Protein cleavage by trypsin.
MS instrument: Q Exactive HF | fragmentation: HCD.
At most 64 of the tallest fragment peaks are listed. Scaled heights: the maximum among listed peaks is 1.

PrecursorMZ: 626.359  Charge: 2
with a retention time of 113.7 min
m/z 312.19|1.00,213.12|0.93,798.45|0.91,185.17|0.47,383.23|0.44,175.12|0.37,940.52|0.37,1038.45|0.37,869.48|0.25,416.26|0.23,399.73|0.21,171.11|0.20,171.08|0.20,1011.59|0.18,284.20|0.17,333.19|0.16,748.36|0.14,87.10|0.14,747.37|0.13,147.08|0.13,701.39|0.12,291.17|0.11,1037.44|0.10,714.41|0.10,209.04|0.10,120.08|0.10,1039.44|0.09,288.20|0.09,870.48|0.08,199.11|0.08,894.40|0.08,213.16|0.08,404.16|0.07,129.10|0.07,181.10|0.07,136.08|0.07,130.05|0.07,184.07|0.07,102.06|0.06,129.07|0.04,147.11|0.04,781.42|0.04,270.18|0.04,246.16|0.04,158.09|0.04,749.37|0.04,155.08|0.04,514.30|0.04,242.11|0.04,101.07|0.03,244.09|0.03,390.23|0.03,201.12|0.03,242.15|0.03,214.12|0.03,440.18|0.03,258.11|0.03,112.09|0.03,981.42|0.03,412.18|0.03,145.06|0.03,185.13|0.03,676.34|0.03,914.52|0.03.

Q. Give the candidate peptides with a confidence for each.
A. (+42.01)-AVVAAPGLDQLR
Confidence: 99%
Also possible: none

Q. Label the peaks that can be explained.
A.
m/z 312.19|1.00 b_3,213.12|0.93 b_2,798.45|0.91 y_7,185.17|0.47 ?,383.23|0.44 b_4,175.12|0.37 y_1,940.52|0.37 y_9,1038.45|0.37 ?,869.48|0.25 y_8,416.26|0.23 y_3,399.73|0.21 y_7^2+,171.11|0.20 int(VA),171.08|0.20 ?,1011.59|0.18 ?,284.20|0.17 a_3,333.19|0.16 ?,748.36|0.14 ?,87.10|0.14 ?,747.37|0.13 ?,147.08|0.13 ?,701.39|0.12 y_6,291.17|0.11 ?,1037.44|0.10 ?,714.41|0.10 ?,209.04|0.10 ?,120.08|0.10 ?,1039.44|0.09 ?,288.20|0.09 y_2,870.48|0.08 ?,199.11|0.08 ?,894.40|0.08 ?,213.16|0.08 ?,404.16|0.07 ?,129.10|0.07 ?,181.10|0.07 ?,136.08|0.07 ?,130.05|0.07 ?,184.07|0.07 ?,102.06|0.06 ?,129.07|0.04 ?,147.11|0.04 ?,781.42|0.04 y_7-17,270.18|0.04 int(VVA),246.16|0.04 ?,158.09|0.04 y_1-17,749.37|0.04 ?,155.08|0.04 int(PG),514.30|0.04 ?,242.11|0.04 ?,101.07|0.03 Imm-Q,244.09|0.03 int(DQ),390.23|0.03 ?,201.12|0.03 ?,242.15|0.03 int(QL),214.12|0.03 ?,440.18|0.03 ?,258.11|0.03 ?,112.09|0.03 Imm-R-17,981.42|0.03 ?,412.18|0.03 ?,145.06|0.03 ?,185.13|0.03 a_2,676.34|0.03 ?,914.52|0.03 ?.

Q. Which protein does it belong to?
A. Pyrroline-5-carboxylate reductase (PYCR3, A0ABI7VU80), residues 2 to 13.

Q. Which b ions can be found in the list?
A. b2, b3 and b4.

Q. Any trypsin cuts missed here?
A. The peptide contains none.

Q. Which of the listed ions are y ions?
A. y1, y2, y3, y6, y7, y8 and y9.